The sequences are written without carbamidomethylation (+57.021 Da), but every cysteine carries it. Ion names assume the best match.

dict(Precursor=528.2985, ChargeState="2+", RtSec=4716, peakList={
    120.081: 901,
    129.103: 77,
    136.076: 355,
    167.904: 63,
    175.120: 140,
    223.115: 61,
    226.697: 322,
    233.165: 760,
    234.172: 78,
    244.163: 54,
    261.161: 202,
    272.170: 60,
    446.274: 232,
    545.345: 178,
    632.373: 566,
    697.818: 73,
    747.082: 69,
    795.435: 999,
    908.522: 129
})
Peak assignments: 175.120 is y1 | 446.274 is y4 | 545.345 is y5 | 632.373 is y6 | 795.435 is y7 | 908.522 is y8 | 261.161 is b2 | 233.165 is a2 | 120.081 is immonium F | 136.076 is immonium Y
Peptide call: FLYSVGLTR - 0.99
PTMs: none
Molecular formula: C50H78N12O13
Precursor error: +1.2 ppm
Intensity explained: 84%
Bonds covered: 6 of 8
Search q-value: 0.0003
Source protein: Transcription termination factor 1, mitochondrial (MTERF1, Q99551)
Measured neutral mass: 1054.582 Da
Stretches of unproven order: G6-T8

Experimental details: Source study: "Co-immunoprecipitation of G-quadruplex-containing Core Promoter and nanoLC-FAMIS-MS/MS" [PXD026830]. The sample was sourced from Homo sapiens. Conditions of this sample: strain: HEK293T; material: nuclear extract; extract: pull-down with biotinylated G4-containing core promoter DNA; treatment: TMPyP4; dose: 20 µM. Peptides were generated by digestion with trypsin. For these measurements the instrument was Orbitrap Exploris 480 and fragmentation was done by HCD.